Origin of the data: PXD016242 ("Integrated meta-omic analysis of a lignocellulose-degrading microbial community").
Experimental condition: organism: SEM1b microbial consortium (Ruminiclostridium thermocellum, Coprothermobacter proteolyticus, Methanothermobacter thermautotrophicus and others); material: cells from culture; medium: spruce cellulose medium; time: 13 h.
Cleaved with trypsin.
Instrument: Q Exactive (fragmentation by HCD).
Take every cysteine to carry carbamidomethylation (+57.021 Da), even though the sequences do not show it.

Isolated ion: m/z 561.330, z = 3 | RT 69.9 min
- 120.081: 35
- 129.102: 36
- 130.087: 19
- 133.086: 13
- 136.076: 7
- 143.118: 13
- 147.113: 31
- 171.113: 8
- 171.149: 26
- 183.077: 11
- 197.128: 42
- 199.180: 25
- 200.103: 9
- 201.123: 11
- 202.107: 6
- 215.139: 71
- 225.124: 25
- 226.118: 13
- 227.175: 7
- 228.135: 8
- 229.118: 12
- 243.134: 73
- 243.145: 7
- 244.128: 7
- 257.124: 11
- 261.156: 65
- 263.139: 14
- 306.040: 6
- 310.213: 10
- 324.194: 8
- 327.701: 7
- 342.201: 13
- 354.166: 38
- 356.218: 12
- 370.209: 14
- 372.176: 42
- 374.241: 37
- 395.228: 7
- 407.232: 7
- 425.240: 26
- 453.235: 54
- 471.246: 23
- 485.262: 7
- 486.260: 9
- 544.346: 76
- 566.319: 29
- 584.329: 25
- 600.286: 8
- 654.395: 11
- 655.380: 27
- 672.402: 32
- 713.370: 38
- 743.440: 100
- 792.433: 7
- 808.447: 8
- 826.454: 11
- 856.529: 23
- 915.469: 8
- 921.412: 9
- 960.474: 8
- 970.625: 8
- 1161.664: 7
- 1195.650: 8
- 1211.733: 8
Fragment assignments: y1 +K (147.113); y2 +N (261.156); y3 +I (374.241); y5 +GL (544.346); y6 +Q (672.402); y7 +A (743.440); y8 +I (856.529); y11 +LEL (1211.733); b2 +EL (243.134); b3 +E (372.176); b4 +V (471.246); b5 +L (584.329); b6 +E (713.370); b7 +L (826.454); b11 (1195.650); y1-H2O (129.102); y1-NH3 (130.087); y2-H2O (243.145); y2-NH3 (244.128); y6-NH3 (655.380); b2-H2O (225.124); b3-H2O (354.166); b4-H2O (453.235); b5-H2O (566.319); b7-H2O (808.447); a2 (215.139); GL-CO internal (143.118); GL internal (171.113); LI-CO internal (199.180); AQ internal (200.103); EV-CO internal (201.123); LI internal (227.175); IN internal (228.135); EV internal (229.118); AQG internal (257.124); LEV-H2O internal (324.194); LEV internal (342.201); LEL internal (356.218); IAQG internal (370.209)
Ranking:
  ELEVLELIAQGLINK (99%)
Modified residues: none; Monoisotopic mass: 1680.9662 Da; Bonds covered: 13 of 14; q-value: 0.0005; Source protein: Stage 0 sporulation protein A homolog (Cthe_1267, A3DEX0); Protein positions: 159-173; Protein's organism: Acetivibrio thermocellus; Neutral mass: 1680.968 Da; Residues the ladder does not order: E1-L2